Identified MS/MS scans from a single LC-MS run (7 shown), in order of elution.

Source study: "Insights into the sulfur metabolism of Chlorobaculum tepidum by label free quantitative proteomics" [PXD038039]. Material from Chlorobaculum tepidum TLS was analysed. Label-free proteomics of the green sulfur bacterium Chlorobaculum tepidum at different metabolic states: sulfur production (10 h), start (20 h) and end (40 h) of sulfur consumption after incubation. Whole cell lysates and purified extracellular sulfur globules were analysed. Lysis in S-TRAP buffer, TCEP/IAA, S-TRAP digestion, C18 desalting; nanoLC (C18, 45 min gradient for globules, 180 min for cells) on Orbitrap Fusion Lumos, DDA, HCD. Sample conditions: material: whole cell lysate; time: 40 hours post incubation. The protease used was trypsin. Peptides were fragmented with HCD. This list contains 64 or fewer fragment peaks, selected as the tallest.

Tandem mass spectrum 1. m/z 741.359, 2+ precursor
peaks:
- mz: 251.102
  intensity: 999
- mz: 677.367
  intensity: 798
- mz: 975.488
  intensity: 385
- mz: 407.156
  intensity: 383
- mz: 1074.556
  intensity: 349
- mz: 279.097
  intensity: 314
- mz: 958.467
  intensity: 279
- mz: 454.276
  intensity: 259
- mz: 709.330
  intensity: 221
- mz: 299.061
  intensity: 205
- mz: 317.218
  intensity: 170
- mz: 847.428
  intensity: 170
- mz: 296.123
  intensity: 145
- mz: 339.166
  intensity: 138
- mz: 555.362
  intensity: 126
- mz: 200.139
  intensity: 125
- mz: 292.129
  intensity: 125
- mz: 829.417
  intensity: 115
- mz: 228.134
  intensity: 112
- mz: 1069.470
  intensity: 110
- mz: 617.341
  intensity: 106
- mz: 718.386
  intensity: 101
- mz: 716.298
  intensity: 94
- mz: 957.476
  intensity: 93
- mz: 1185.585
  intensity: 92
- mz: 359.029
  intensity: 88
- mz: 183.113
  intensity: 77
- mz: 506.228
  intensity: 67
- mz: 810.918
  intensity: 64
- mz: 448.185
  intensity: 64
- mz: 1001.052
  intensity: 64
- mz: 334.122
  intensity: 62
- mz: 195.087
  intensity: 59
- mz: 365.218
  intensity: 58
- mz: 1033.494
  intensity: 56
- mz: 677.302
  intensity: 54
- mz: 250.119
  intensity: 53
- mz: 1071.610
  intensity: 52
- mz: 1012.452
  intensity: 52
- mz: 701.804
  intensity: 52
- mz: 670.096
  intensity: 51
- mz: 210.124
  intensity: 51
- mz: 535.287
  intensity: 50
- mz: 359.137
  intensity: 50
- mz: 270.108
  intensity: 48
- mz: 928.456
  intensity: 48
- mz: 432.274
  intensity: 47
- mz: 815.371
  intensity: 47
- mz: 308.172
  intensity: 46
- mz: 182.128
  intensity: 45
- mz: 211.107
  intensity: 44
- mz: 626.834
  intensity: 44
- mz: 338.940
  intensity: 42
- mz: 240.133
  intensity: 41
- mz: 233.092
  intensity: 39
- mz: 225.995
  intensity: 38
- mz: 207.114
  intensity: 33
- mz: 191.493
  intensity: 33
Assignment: DYQVQETYHGIK picked at isotope +1
ID confidence: confident
Matched peaks: internal-HG 195.087; internal-QV-28 200.139; internal-QV 228.134; a2 251.102; b2 279.097; internal-YQ 292.129; internal-HGI 308.172; y3 317.218; b3 407.156; y4 454.276; b4 506.228; y5 617.341; y6 718.386; y7-18 829.417; y7 847.428; y8-18 957.476; y8-17 958.467; y8 975.488; y9 1074.556; y10-17 1185.585

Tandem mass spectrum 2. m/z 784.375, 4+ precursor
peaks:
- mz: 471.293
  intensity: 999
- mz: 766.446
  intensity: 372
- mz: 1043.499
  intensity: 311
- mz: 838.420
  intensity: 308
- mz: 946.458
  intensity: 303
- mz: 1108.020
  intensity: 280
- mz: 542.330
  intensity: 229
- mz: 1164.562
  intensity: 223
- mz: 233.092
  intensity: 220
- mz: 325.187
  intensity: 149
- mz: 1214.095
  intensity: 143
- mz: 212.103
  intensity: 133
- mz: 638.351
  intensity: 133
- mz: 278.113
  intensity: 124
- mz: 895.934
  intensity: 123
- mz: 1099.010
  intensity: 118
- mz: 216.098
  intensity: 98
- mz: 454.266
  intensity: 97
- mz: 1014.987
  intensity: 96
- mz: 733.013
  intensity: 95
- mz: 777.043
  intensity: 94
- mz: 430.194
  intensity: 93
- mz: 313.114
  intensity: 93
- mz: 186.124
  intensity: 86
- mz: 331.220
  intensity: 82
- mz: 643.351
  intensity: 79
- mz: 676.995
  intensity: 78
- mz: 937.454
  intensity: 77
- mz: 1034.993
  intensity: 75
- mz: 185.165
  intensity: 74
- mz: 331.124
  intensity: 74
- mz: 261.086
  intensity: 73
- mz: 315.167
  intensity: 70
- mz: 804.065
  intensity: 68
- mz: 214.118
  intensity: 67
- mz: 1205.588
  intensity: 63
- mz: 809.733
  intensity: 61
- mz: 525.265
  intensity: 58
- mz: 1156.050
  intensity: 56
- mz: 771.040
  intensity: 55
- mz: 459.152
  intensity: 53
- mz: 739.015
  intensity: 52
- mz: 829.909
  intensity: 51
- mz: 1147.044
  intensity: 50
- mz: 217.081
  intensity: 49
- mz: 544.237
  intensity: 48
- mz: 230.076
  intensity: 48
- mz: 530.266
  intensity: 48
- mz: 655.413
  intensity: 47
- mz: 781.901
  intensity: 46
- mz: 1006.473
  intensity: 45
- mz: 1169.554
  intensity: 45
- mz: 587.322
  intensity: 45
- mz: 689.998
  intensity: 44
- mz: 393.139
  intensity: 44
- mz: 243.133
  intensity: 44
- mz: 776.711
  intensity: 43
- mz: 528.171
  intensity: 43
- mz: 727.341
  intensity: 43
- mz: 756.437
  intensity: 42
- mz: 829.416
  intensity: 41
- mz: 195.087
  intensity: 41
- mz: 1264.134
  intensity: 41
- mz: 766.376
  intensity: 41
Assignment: YNDTNVVIEGHTDNTGTEASNQILSERR picked at isotope +1
ID confidence: fairly confident
Matched peaks: internal-NV-28 186.124; internal-GH 195.087; internal-NV 214.118; internal-TN 216.098; internal-DT 217.081; internal-ND 230.076; internal-IE 243.133; b2-17 261.086; b2 278.113; internal-NDT-18 313.114; internal-TNV 315.167; internal-NDT 331.124; y2 331.220; b3 393.139; internal-DTNV 430.194; y4-17 530.266; y10(2+) 587.322; y5-17 643.351; y18(3+) 676.995; y20(3+) 739.015; y6-17 756.437; y21(3+) 776.711; y21(3+) M+1 777.043; y22(3+) 809.733; y15-18(2+) 829.416; y15-17(2+) 829.909; y15(2+) 838.420; y16(2+) 895.934; y17-18(2+) 937.454; y17(2+) 946.458; y18-17(2+) 1006.473; y18(2+) 1014.987; y19-17(2+) 1034.993; y19(2+) 1043.499; y20-18(2+) 1099.010; y20(2+) 1108.020; y21-17(2+) 1156.050; y21(2+) 1164.562; y22-17(2+) 1205.588; y22(2+) 1214.095

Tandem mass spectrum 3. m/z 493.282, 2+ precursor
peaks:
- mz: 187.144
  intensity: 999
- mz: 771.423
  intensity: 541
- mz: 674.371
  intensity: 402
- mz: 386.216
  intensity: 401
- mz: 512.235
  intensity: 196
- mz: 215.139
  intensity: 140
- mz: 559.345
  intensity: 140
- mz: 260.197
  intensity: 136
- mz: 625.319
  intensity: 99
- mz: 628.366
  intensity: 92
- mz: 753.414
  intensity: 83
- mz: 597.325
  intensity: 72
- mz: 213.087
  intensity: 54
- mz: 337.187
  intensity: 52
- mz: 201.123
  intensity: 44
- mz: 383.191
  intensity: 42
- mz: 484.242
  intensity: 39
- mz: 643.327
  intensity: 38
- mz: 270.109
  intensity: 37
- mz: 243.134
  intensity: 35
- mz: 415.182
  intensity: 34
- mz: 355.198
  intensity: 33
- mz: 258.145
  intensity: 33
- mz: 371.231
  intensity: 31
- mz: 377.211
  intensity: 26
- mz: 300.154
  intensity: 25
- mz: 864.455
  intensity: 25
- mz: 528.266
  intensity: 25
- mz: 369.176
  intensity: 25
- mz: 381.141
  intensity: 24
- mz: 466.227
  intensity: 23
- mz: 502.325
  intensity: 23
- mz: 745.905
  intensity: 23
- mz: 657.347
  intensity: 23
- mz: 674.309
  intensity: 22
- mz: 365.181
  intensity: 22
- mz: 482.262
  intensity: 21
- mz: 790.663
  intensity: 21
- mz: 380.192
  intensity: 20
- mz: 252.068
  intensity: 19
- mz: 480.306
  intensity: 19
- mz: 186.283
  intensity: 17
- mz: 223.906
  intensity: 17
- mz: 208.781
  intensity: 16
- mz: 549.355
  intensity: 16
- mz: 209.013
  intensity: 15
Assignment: TLPN[Deamidated]GLELK
ID confidence: confident
Matched peaks: a2 187.144; internal-PN[Deamidated] 213.087; b2 215.139; internal-LE 243.134; y2 260.197; internal-PN[Deamidated]G 270.109; internal-GLE 300.154; y3-18 371.231; y7-18(2+) 377.211; internal-LPN[Deamidated]G 383.191; y7(2+) 386.216; internal-N[Deamidated]GLE 415.182; b5-18 466.227; b5 484.242; y4 502.325; internal-PN[Deamidated]GLE 512.235; y5 559.345; b6 597.325; internal-PN[Deamidated]GLEL 625.319; y6-17 657.347; y6 674.371; y7-18 753.414; y7 771.423

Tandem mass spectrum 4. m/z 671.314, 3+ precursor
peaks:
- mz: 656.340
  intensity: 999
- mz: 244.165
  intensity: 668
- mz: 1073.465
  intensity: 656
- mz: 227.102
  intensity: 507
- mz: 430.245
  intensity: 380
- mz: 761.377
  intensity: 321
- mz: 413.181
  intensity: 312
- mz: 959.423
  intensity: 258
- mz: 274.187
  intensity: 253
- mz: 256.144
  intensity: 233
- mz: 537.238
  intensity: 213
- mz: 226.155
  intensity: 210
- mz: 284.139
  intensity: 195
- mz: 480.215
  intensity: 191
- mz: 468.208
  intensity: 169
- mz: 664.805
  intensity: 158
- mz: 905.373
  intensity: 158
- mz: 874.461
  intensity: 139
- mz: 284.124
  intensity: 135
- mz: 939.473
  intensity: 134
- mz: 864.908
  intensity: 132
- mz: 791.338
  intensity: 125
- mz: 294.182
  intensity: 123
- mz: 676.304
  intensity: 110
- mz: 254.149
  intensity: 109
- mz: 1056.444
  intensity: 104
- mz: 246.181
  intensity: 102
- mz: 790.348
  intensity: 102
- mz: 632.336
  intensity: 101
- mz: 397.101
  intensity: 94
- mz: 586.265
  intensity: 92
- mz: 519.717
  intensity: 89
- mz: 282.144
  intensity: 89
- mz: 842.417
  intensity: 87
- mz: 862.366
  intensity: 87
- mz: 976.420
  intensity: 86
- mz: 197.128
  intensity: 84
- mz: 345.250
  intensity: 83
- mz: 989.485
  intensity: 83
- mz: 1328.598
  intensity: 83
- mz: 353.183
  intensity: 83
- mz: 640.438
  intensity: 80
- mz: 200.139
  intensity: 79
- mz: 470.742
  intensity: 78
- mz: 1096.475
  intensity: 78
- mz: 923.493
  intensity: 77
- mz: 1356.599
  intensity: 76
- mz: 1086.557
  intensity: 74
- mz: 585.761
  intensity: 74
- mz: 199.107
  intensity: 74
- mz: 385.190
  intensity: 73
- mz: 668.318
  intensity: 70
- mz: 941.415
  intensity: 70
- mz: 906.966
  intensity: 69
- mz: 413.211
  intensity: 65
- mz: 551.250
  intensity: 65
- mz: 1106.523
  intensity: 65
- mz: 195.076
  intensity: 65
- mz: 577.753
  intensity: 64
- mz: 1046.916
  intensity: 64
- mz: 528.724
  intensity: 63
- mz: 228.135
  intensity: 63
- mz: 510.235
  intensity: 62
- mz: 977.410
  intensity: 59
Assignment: PADFRQEDNPWPEWPK
ID confidence: fairly confident
Matched peaks: internal-PE-28 199.107; y2-18 226.155; internal-PE 227.102; y2 244.165; internal-PW-28 256.144; b3 284.124; internal-PW 284.139; b4-18 413.181; y3 430.245; b8(2+) 480.215; internal-PWPE 510.235; b9-17(2+) 528.724; b9(2+) 537.238; b10(2+) 585.761; b10(2+) M+1 586.265; y5 656.340; y6 842.417; y13(2+) 864.908; y7 939.473; b8-18 941.415; b8 959.423; b9-17 1056.444; b9 1073.465; a11 1328.598; b11 1356.599

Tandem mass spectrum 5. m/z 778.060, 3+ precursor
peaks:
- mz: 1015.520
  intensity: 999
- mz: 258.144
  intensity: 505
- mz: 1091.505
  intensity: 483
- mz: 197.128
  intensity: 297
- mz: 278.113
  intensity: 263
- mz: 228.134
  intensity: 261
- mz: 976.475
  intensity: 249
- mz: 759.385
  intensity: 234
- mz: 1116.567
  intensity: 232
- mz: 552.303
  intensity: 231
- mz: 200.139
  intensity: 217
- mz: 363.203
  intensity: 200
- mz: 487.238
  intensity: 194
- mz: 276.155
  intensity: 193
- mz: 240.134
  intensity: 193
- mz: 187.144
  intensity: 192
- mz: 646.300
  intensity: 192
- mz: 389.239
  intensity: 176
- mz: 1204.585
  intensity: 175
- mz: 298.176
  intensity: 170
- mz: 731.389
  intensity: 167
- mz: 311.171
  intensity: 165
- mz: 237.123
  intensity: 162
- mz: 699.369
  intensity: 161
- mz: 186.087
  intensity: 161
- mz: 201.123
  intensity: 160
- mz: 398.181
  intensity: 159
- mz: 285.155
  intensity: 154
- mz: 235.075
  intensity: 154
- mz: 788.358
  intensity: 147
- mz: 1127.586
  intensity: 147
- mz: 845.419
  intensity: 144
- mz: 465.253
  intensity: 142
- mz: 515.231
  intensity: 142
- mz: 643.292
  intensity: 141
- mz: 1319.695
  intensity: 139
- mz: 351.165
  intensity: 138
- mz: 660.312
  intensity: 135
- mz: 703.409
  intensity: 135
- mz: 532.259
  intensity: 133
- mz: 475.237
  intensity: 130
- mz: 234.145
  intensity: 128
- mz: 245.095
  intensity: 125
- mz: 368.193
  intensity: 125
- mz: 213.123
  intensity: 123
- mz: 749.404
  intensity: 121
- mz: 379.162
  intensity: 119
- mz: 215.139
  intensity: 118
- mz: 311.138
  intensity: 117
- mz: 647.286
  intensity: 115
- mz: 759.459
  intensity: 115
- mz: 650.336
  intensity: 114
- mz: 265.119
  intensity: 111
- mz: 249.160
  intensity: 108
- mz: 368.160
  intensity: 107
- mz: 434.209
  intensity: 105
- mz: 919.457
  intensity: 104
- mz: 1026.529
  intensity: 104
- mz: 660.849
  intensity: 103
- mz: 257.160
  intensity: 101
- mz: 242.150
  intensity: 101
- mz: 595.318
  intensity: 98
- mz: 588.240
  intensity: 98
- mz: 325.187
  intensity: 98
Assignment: LGSDKKPGGWTLDGGYFYIEK picked at isotope +1
ID confidence: confident
Matched peaks: b3-18 240.134; b3 258.144; y2 276.155; internal-GGY 278.113; internal-GYF 368.160; y3 389.239; internal-PGGW 398.181; y4 552.303; y5 699.369; y7 919.457; y8 976.475; b10 1026.529; y9 1091.505; b11 1127.586; y10 1204.585

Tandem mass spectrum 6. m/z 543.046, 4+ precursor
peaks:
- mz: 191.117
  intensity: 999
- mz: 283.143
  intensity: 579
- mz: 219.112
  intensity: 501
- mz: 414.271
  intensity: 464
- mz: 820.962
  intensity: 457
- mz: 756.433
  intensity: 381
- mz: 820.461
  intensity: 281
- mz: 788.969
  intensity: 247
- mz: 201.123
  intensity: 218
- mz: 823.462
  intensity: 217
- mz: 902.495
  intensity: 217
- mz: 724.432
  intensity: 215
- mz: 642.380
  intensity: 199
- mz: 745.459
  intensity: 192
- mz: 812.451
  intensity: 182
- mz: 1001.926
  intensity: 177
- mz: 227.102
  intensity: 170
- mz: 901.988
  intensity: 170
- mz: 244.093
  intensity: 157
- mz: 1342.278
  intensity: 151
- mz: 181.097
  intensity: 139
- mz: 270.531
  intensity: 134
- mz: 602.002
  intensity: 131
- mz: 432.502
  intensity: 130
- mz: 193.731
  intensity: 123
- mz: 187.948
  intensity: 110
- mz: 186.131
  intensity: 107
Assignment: FAFYQDILRLPDM[Oxidation]KPAVK picked at isotope +1
ID confidence: fairly confident
Matched peaks: a2 191.117; b2 219.112; internal-QD 244.093; y4 414.271; y11(2+) 642.380; y13-64(2+) 724.432; y13(2+) 756.433; y14(2+) 820.461; y14(2+) M+1 820.962; y15(2+) 901.988; y15(2+) M+1 902.495

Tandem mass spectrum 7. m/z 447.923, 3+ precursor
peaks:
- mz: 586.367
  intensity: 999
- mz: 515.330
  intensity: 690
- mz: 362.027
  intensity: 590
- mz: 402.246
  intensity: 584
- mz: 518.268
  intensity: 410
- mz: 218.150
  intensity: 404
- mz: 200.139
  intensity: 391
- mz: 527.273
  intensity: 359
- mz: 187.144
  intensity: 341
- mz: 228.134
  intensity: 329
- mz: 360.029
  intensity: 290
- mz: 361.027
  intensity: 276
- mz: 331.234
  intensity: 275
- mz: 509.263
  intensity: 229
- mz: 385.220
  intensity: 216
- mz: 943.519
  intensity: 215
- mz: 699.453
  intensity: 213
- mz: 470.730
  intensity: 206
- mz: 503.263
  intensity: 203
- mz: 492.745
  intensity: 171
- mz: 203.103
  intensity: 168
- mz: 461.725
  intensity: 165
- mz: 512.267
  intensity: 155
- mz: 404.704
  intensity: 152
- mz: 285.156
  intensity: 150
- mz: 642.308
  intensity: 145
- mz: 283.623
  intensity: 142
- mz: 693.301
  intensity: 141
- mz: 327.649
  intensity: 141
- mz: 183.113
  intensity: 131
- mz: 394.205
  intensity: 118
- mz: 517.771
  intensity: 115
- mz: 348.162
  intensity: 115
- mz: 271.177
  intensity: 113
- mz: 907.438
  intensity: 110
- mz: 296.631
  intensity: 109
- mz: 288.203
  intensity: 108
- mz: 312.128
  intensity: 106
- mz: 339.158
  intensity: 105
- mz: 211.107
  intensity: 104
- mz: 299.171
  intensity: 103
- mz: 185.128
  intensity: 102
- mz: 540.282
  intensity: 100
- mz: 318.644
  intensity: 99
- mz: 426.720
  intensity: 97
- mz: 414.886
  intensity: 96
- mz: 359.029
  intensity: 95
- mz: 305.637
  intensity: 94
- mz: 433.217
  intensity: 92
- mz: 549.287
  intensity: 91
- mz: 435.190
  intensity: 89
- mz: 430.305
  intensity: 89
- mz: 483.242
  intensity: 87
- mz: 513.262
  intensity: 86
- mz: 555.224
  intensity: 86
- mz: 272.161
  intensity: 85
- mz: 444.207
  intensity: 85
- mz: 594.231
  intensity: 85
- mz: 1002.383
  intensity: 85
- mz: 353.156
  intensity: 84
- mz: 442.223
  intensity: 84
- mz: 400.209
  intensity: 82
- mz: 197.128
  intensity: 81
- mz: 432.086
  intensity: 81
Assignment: GLNLDEIALNLR picked at isotope +1
ID confidence: confident
Matched peaks: y2-17 271.177; b3 285.156; y2 288.203; internal-ALN 299.171; y3-17 385.220; y3 402.246; b5 513.262; y4 515.330; y5 586.367; b6 642.308; y6 699.453; y8 943.519